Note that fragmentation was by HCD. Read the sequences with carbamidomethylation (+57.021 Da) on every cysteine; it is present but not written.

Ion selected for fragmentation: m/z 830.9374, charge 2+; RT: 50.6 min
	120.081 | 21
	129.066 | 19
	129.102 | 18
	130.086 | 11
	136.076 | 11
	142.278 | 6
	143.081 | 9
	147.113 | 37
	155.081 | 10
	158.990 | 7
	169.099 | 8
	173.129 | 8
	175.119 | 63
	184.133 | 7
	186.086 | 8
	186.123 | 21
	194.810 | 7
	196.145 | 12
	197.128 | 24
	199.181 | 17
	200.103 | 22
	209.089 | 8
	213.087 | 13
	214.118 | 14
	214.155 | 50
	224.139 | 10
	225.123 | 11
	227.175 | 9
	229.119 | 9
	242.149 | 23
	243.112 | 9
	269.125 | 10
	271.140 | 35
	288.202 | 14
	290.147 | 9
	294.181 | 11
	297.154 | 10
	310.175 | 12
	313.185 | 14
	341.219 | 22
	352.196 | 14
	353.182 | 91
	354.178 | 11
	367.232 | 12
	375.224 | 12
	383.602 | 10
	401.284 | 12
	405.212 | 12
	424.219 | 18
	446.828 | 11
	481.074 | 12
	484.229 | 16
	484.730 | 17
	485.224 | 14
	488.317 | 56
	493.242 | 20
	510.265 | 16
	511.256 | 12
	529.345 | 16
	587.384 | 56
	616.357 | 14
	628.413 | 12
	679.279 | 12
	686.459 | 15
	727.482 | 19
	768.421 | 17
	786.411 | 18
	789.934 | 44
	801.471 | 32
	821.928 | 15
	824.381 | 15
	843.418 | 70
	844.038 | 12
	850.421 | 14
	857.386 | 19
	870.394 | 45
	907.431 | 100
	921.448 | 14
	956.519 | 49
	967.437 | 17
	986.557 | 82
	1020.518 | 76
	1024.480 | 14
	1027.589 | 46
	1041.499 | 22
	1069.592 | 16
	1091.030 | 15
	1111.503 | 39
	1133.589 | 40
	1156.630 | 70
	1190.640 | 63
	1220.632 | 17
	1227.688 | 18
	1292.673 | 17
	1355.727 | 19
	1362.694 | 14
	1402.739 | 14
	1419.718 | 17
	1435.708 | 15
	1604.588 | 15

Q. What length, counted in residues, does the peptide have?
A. It has 15 residues.

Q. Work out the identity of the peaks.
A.
  175.119 y1
  288.202 y2
  850.421 y7
  907.431 y8
  1020.518 y9
  1133.589 y10
  1220.632 y11
  1419.718 y13
  242.149 b2
  786.411 y7-CH4SO
  956.519 y9-CH4SO
  1069.592 y10-CH4SO
  1156.630 y11-CH4SO
  1355.727 y13-CH4SO
  224.139 b2-H2O
  225.123 b2-NH3
  352.196 b3-H2O
  353.182 b3-NH3
  424.219 b4-NH3
  510.265 b5-H2O
  511.256 b5-NH3
  214.155 a2
  821.928 p-H2O^2+
  313.185 internal-IQA

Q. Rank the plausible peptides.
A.
- QIQASLLGSM(+15.99)EQALR (99%)

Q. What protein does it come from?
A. Hexokinase-3 (HK3, P52790), residues 49 to 63.

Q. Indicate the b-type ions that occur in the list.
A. b2.